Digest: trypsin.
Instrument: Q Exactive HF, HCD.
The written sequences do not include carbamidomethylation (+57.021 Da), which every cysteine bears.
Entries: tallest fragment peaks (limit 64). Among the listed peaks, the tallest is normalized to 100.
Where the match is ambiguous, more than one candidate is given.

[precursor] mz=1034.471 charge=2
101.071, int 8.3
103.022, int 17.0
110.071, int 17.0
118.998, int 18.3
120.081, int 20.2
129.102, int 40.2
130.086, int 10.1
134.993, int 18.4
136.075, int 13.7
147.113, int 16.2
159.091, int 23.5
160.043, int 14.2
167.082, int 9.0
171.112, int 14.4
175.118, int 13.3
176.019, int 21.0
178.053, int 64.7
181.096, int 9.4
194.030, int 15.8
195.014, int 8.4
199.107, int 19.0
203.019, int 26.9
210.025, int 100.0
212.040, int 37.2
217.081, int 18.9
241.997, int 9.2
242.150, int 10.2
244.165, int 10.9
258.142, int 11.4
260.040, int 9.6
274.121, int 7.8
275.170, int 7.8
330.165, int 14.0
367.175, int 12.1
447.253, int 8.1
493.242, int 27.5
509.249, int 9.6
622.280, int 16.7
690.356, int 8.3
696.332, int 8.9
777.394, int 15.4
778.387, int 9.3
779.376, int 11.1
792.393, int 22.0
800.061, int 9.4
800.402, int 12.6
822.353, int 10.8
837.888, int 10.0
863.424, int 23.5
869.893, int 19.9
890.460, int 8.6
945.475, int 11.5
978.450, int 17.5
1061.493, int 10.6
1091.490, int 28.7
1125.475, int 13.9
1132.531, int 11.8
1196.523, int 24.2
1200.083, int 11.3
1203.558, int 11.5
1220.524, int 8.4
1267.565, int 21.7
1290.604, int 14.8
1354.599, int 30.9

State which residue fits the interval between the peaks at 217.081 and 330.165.
The match is leucine or isoleucine (L/I): gap 113.084, residue mass 113.084.

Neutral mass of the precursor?
Applying (m/z − 1.00728) × 2 yields 2066.927 Da.

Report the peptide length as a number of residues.
19 amino acid residues.

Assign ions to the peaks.
147.113 = y1 +K; 275.170 = y2 +Q; 493.242 = y4 +SM; 622.280 = y5 +E; 792.393 = y7 +GL; 863.424 = y8 +A; 978.450 = y9 +D; 1125.475 = y10 +M(+15.99); 1196.523 = y11 +A; 1267.565 = y12 +A; 1354.599 = y13 +S; 869.893 = y16^2+ +PTW; 217.081 = b2 +TD; 330.165 = b3 +L; 129.102 = y1-18; 130.086 = y1-17; 258.142 = y2-17; 1061.493 = y10-64; 1132.531 = y11-64; 1203.558 = y12-64; 1290.604 = y13-64; 837.888 = y16-64^2+; 696.332 = b6-18; 242.150 = AGL internal; 101.071 = imm. Q; 159.091 = imm. W

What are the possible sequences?
TDLPTWSAAM(+15.99)DAGLESMQK (0.99)

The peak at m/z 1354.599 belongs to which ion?
The signal at m/z 1354.599 corresponds to y13, namely the last 13 residues (SAAMDAGLESMQK), charge 1+.

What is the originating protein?
Triokinase/FMN cyclase (Tkfc, Q8VC30), residues 466 to 484.

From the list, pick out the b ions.
b2 and b3.

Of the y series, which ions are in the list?
y1, y2, y4, y5, y7, y8, y9, y10, y11, y12, y13 and y16.